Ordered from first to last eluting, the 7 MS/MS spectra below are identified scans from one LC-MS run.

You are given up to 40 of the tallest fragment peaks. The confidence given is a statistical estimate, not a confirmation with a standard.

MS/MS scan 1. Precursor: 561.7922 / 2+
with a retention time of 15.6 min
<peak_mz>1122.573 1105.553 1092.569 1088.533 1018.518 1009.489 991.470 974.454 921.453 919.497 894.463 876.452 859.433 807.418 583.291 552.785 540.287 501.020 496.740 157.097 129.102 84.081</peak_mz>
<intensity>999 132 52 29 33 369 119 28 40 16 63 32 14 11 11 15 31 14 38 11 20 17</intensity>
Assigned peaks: 1122.573: parent+ | 991.470: b8+ | 921.453: y7-NH3+ | 1018.518: y8-NH3+ | 876.452: b7+ | 540.287: y4+ | 974.454: b8-NH3+ | 552.785: parent-H2O++ | 859.433: b7-NH3+ | 583.291: b5+ | 807.418: y6-NH3+ | 157.097: a2+
Best candidate: SPNQRHRDL (0.90)
Bond coverage: 3 of 8

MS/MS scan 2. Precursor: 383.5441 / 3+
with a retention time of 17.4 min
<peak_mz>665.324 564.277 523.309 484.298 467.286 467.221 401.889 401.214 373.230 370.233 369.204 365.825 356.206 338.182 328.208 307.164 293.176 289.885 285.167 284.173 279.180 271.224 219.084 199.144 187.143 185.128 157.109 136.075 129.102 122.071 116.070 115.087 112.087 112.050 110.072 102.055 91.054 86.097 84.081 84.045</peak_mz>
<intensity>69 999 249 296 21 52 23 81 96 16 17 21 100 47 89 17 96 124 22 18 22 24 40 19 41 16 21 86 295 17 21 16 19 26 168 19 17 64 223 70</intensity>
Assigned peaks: 564.277: y4+ | 484.298: b4+ | 84.081: immonium K-NH3 | 356.206: b3+ | 293.176: b5++ | 328.208: a3+ | 136.075: immonium Y | 84.045: immonium E-H2O | 665.324: y5+ | 467.221: y3+ | 338.182: y2+ | 285.167: b2+ | 112.087: immonium R-NH3 | 102.055: immonium E | 284.173: b5-H2O++
Best candidate: RQAKTPERY (0.99)
Bond coverage: 6 of 8

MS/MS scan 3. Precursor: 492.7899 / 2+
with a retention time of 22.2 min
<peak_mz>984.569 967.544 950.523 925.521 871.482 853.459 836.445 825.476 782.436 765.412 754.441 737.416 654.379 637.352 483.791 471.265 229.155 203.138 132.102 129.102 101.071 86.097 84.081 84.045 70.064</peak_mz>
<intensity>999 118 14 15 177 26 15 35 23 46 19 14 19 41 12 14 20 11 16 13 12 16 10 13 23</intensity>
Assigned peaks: 984.569: parent+ | 765.412: b7-NH3+ | 637.352: b6-NH3+ | 782.436: b7+ | 654.379: b6+ | 754.441: a7+ | 86.097: immonium L/I | 132.102: y1+ | 836.445: b8-NH3+ | 84.045: immonium Q-NH3 | 101.071: immonium Q | 203.138: y2+
Best candidate: RVRGGQQAL (0.90)
Bond coverage: 3 of 8

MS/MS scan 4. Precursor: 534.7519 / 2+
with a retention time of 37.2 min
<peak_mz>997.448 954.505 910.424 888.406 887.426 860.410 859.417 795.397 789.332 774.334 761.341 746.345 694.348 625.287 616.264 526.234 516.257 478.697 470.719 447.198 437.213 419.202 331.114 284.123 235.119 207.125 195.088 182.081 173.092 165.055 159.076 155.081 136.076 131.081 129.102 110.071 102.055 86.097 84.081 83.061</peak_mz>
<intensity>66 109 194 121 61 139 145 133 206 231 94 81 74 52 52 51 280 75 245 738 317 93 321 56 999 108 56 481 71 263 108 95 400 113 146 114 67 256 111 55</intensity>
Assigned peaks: 447.198: y7-NH3++ | 182.081: y1+ | 136.076: immonium Y | 86.097: immonium L/I | 774.334: b7+ | 910.424: y7+ | 795.397: y6+ | 131.081: a2+ | 159.076: b2+ | 746.345: a7+ | 694.348: y5+ | 102.055: immonium E | 997.448: y8+ | 887.426: b8+ | 526.234: parent-NH3++
Best candidate: ASDTNREIY (0.99)
Bond coverage: 6 of 8

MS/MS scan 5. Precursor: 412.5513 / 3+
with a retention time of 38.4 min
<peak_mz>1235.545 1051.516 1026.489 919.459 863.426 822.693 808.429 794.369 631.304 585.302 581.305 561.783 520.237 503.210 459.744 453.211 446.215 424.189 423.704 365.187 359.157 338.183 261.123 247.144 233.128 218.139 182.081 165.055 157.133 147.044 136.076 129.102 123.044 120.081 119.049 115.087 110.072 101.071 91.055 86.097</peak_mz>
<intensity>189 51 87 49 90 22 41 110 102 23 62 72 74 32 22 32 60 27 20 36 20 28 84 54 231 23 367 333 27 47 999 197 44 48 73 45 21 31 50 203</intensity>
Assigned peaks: 136.076: immonium Y | 182.081: y1+ | 86.097: immonium L/I | 561.783: y9++ | 581.305: y4+ | 1051.516: y8+ | 919.459: y7-NH3+ | 808.429: y6+ | 453.211: y3+ | 101.071: immonium Q | 338.183: y2+ | 157.133: a2+ | 459.744: y7-H2O++
Best candidate: LADQNIKDRY (0.99)
Bond coverage: 7 of 9

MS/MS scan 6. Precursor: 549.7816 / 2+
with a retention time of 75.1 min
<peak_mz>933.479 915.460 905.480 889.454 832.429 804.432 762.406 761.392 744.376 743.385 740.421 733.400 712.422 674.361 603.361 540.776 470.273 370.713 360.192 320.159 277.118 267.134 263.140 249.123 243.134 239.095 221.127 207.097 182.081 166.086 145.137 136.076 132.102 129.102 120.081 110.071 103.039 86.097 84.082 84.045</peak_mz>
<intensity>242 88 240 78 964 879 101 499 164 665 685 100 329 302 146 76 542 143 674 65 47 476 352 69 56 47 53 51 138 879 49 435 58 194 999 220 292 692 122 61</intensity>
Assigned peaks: 120.081: immonium F | 832.429: b8+ | 804.432: a8+ | 166.086: y1+ | 743.385: b7-H2O+ | 470.273: b4+ | 761.392: b7+ | 267.134: y2+ | 674.361: b6+ | 933.479: b9+ | 905.480: a9+ | 744.376: b7-NH3+ | 733.400: a7+ | 915.460: b9-H2O+ | 540.776: parent-H2O++ | 249.123: y2-H2O+ | 320.159: y3-H2O+
Best candidate: RVVDFGSATF (0.99)
Bond coverage: 5 of 9

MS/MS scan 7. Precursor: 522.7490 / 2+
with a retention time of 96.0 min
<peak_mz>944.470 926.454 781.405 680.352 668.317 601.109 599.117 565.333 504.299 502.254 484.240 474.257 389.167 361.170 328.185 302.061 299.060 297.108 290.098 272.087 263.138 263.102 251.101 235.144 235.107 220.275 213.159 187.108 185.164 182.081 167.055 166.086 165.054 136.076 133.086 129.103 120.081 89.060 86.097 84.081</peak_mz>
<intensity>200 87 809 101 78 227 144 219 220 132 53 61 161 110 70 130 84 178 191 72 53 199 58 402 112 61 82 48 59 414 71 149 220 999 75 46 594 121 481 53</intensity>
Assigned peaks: 136.076: immonium Y | 120.081: immonium F | 86.097: immonium L/I | 182.081: y1+ | 263.102: internal FD | 290.098: b3+ | 297.108: y2+ | 389.167: b4+ | 502.254: b5+ | 235.107: internal FD-CO | 361.170: a4+ | 213.159: internal VL | 272.087: b3-H2O+ | 328.185: internal DVL | 474.257: a5+ | 185.164: internal VL-CO | 484.240: b5-H2O+
Best candidate: SSDVLVFDY (0.99)
Bond coverage: 5 of 8

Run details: Organism: Homo sapiens. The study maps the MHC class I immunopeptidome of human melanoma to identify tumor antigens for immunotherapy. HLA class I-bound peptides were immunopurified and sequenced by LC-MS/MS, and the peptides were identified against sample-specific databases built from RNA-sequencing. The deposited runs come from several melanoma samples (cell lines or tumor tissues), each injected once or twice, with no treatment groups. Recorded for this sample: extract: MHC class I immunoprecipitated peptides. Which protease was used? None; the peptides were measured undigested. The mass spectrometer was orbitrap.